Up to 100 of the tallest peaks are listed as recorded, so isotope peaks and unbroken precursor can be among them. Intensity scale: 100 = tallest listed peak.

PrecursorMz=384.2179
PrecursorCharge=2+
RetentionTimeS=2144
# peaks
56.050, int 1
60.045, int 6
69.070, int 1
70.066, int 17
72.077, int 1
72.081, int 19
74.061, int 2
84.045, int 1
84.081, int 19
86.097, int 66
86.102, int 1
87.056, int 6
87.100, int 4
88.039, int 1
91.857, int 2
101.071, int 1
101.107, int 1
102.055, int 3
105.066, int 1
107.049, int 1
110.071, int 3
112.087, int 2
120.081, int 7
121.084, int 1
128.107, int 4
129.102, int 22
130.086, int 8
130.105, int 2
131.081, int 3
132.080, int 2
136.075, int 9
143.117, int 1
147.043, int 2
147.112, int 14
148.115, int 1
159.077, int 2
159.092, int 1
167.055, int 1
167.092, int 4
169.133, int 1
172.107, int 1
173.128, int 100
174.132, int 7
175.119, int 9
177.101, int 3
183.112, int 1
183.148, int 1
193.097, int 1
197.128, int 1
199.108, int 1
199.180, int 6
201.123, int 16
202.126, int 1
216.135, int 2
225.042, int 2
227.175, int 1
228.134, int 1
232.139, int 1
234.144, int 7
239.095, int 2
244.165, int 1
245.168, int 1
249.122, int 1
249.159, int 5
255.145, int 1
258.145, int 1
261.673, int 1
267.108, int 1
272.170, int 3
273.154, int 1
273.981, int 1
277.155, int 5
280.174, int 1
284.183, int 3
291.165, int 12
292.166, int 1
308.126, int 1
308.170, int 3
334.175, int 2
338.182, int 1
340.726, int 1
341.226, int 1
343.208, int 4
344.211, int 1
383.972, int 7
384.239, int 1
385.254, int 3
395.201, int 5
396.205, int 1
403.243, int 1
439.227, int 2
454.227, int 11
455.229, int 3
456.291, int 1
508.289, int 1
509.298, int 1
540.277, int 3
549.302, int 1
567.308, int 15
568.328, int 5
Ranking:
* SILYGSK, probability 99%
Mods: none
Elemental formula: C35H58N8O11
Precursor error: -1.6 ppm
From protein: mRNA-binding protein PUF3 (PUF3, Q07807)
Measured neutral mass: 766.421 Da
Ions assigned:
ion	m/z
a2	173.128
imm(L/I)	86.097
y1-H2O	129.102
imm(K-NH3)	84.081
b2	201.123
y5	567.308
y1	147.112
y3	291.165
y4	454.227
imm(Y)	136.075
y1-NH3	130.086
a2 M+1	174.132
y2	234.144
a1	60.045
IL-CO internal	199.180
LY internal	277.155
LY-CO internal	249.159
imm(L/I) M+1	87.100
y4 M+1	455.229
LYG internal	334.175
y2-H2O	216.135
y1-H2O M+1	130.105
b2 M+1	202.126
y3-H2O	273.154
IL internal	227.175
imm(K)	101.107
y5-H2O	549.302
y3 M+1	292.166
b2-H2O	183.112
y1 M+1	148.115

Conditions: The sample is from Saccharomyces cerevisiae. Benchmark study testing how statistical analysis affects the detection of differentially abundant proteins in label-free LC-MS/MS. Four samples with a constant yeast tryptic digest background were spiked with six proteins at different known amounts, and each sample was analysed in three acquisitions. This project holds the OpenMS analysis exported to mzTab. Enzyme used for proteolysis: trypsin. Acquisition: HCD on Q Exactive.